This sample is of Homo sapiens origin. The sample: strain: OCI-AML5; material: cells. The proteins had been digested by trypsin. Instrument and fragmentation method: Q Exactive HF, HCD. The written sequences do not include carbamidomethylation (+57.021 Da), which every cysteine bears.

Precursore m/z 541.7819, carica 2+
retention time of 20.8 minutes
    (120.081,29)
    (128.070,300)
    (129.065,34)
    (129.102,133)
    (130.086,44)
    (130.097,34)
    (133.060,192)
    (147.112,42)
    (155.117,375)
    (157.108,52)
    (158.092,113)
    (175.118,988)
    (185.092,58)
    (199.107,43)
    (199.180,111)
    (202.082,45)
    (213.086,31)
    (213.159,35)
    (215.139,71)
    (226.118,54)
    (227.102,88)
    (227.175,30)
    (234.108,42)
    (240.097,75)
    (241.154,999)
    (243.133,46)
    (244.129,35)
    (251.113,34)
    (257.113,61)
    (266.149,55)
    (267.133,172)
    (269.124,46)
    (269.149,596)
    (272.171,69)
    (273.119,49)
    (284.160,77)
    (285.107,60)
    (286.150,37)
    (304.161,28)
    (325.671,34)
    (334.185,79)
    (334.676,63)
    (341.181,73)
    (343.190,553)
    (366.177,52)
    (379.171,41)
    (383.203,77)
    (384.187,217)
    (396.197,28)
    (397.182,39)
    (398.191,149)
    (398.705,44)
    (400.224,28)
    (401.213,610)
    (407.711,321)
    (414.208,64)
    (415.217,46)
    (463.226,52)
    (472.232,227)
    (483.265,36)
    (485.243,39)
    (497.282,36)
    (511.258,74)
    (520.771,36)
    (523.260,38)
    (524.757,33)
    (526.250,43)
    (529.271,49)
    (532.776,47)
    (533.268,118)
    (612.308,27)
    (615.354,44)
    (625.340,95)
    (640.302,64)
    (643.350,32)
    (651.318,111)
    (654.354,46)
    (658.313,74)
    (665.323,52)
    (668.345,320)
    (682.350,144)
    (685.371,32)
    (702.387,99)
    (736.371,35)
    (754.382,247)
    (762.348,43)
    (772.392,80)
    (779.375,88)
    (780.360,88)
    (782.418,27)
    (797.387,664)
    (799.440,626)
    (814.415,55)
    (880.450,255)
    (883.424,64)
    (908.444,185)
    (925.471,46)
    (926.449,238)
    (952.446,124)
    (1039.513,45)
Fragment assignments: 157.11 y1-H2O; 158.09 y1-NH3; 175.12 y1; 199.11 internal PE-CO; 227.10 internal PE; 241.15 a2; 269.15 b2; 286.15 y2-H2O; 304.16 y2; 334.19 y5-H2O++; 334.68 y5-NH3++; 343.19 y5++; 383.20 y3-H2O; 384.19 y3-NH3; 396.20 internal EQR-H2O; 398.19 b3; 398.71 y6-H2O++; 401.21 y3; 407.71 y6++; 414.21 internal EQR; 463.23 y7-H2O++; 472.23 y7++; 511.26 internal EQRP; 526.25 b4; 532.78 precursor-H2O++; 533.27 precursor-NH3++; 654.35 a5; 665.32 b5-NH3; 668.35 y5-NH3; 682.35 b5; 685.37 y5; 797.39 y6-NH3; 814.42 y6; 880.45 a7; 908.44 b7
Top hit: (+26)-LEEQRPER
Match confidence: very likely, 85%
Lower-ranked matches: none
Mods: an acetaldehyde adduct on the N-terminus
Monoisotopic mass: 1081.5516 Da
Mass error: -2.2 ppm
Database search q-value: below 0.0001
Precursor neutral mass: 1081.549 Da